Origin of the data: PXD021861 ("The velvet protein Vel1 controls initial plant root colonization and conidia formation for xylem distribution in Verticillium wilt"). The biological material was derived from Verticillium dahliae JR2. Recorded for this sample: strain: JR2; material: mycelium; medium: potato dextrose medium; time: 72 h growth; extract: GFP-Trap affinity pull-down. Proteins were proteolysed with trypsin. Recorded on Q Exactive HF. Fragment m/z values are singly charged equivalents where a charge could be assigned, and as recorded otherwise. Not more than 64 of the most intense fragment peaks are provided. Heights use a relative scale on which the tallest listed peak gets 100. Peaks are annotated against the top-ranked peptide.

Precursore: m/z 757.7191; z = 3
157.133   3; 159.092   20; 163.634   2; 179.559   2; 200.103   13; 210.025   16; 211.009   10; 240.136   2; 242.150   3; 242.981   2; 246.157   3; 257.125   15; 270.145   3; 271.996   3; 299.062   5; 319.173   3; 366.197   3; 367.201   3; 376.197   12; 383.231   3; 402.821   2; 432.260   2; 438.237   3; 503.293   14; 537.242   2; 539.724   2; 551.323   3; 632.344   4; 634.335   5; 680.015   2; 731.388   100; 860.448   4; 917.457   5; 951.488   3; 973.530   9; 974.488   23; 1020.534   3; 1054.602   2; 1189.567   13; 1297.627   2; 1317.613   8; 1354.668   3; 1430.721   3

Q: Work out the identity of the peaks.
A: 319.173 -> y3 +SGR, 432.260 -> y4 +L, 503.293 -> y5 +A, 634.335 -> y6 +M, 731.388 -> y7 +P, 366.197 -> y7^2, 917.457 -> y8 +W, 974.488 -> y9 +G, 1189.567 -> y11 +SQ, 1430.721 -> y13 +IQ, 200.103 -> b2 +AQ, 257.125 -> b3 +G, 1354.668 -> b14, 242.150 -> int. IQ, 270.145 -> int. APT, 383.231 -> int. PTAI, 438.237 -> int. PAPTA, 551.323 -> int. PAPTAI, 159.092 -> W immonium

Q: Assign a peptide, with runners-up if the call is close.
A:
1. AQGFPAPTAIQSQGWPMALSGR [99%]

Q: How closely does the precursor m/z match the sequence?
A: Calculated m/z: 757.7162; error: +3.9 ppm.

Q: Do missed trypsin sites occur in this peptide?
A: The peptide contains none.